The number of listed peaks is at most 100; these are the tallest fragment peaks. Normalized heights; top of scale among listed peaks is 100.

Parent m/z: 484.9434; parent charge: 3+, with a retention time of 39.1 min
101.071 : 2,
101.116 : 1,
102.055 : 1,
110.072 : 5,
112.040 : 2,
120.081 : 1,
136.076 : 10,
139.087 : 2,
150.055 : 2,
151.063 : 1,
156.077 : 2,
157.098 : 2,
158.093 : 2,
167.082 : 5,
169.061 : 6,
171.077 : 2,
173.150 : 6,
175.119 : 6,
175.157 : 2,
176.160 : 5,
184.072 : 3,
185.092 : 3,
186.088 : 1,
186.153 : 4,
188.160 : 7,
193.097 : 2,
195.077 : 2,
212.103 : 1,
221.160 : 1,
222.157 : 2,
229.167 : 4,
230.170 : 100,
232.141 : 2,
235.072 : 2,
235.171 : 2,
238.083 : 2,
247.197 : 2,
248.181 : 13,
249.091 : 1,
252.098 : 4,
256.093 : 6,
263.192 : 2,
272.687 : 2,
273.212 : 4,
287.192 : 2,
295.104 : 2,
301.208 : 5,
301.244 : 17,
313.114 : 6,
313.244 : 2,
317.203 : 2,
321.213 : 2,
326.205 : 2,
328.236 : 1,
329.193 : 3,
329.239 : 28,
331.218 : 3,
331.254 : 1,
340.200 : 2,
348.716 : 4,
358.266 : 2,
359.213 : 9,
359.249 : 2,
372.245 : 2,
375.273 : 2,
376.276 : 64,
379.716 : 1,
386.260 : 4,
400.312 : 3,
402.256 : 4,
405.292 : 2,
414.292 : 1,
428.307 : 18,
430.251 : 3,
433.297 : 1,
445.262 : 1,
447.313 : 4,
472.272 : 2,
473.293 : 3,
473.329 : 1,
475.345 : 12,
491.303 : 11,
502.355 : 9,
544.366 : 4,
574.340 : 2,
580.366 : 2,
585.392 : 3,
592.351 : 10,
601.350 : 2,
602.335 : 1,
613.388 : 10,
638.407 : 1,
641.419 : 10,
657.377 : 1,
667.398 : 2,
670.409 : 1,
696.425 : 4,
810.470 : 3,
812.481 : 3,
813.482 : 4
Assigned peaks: y1 (376.276); y2 (491.303); y3 (592.351); b1 (329.239); b2 (428.307); b4 (613.388); y1-H2O (358.266); y1-NH3 (359.249); y2-H2O (473.293); y3-H2O (574.340); b5-H2O (696.425); a1 (301.244); a2 (400.312); a4 (585.392); immonium Q (101.071); intact tag (230.170)
What it could be:
1. (tmt)-VVGQTM(ox)TDK(tmt) | near certain
Modifications: a TMT 6/10/11-plex tag on the N-terminus, oxidation on M6 and a TMT 6/10/11-plex tag on K9
Elemental formula: C56[13C]8H111N13[15N]2O20S
Calculated mass: 1451.8060 Da
Error: +1.7 ppm
Explained intensity: 51%
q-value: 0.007
Measured neutral mass: 1451.808 Da

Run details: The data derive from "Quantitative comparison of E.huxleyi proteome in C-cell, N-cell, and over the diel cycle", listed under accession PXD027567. Organism: Emiliania huxleyi. Digestion was done with trypsin. Mass spectrometer: Q Exactive HF. Fragmentation method: HCD.